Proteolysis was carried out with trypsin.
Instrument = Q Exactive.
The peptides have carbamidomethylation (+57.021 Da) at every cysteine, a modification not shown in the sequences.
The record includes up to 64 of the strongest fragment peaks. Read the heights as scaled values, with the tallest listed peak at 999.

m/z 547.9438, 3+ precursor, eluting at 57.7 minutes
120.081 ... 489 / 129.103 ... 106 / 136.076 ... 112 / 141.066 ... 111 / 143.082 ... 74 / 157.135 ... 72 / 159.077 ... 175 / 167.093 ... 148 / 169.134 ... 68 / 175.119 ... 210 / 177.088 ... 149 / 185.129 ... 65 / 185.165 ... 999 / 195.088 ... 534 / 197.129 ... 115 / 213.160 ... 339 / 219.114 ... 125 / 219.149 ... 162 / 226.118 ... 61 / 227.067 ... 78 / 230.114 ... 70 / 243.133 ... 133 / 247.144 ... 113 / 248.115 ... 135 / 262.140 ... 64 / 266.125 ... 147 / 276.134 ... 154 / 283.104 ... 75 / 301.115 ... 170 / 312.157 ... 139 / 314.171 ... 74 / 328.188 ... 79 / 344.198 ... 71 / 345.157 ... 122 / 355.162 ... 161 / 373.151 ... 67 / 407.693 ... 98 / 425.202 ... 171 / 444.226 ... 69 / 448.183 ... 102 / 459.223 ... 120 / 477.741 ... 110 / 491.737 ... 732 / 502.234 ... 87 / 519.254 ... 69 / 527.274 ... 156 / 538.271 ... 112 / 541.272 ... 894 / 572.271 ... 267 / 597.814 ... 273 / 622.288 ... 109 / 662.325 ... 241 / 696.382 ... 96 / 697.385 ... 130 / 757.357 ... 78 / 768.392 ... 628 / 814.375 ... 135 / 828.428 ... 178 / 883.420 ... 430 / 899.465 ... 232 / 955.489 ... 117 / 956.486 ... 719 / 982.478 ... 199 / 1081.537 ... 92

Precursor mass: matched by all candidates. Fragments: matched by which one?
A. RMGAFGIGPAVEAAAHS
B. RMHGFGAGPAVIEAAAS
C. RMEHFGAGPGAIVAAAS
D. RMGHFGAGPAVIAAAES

The answer is B.

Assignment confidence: 99%
What each peak is:
120.081	immonium F
159.077	y(2)-H2O
177.088	y(2)
226.118	internal AGP
230.114	y(3)-H2O
276.134	internal FGA
314.171	internal IEA
407.693	b(8) 2+
425.202	b(3)
491.737	b(10) 2+
541.272	b(11) 2+
597.814	b(12) 2+
662.325	b(13) 2+
757.357	b(7)
814.375	b(8)
982.478	b(10)
1081.537	b(11)